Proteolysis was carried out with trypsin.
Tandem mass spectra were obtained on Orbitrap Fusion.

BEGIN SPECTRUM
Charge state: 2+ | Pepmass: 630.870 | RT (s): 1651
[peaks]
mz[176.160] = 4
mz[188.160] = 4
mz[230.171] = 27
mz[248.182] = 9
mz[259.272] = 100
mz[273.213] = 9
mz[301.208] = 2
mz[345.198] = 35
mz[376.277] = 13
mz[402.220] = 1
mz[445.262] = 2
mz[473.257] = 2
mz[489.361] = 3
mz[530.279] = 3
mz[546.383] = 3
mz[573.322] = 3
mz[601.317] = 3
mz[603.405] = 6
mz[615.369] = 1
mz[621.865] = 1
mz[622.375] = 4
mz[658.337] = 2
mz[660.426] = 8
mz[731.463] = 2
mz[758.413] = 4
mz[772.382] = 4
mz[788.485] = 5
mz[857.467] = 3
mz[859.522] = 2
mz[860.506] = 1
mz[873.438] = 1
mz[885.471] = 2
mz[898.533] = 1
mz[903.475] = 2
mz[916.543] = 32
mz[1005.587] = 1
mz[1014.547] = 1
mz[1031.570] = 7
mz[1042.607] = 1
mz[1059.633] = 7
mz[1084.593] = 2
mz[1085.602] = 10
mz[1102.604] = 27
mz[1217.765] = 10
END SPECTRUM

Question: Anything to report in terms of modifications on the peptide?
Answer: Yes, the peptide carries a TMT 6/10/11-plex tag on the N-terminus, deamidation on N1 and a TMT 6/10/11-plex tag on K10.

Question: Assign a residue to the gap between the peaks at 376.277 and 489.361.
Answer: A difference of 113.084 is observed; it matches leucine or isoleucine (L/I), residue mass 113.084.

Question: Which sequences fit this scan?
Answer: [+229.1629]-N[+0.9840]GAGAGGGLK[+229.1629] (high, 99%)

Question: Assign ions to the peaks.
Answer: 376.277 [y1 +K[+229.1629]]; 489.361 [y2 +L]; 546.383 [y3 +G]; 603.405 [y4 +G]; 660.426 [y5 +G]; 731.463 [y6 +A]; 788.485 [y7 +G]; 859.522 [y8 +A]; 916.543 [y9 +G]; 345.198 [b1 +[+229.1629]-N[+0.9840]]; 402.220 [b2 +G]; 473.257 [b3 +A]; 530.279 [b4 +G]; 601.317 [b5 +A]; 658.337 [b6 +G]; 772.382 [b8 +GG]; 885.471 [b9 +L]; 445.262 [a3]; 573.322 [a5]; 857.467 [a9]; 621.865 [precursor-H2O++]; 230.171 [tag ion]

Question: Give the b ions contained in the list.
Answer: b1, b2, b3, b4, b5, b6, b8 and b9.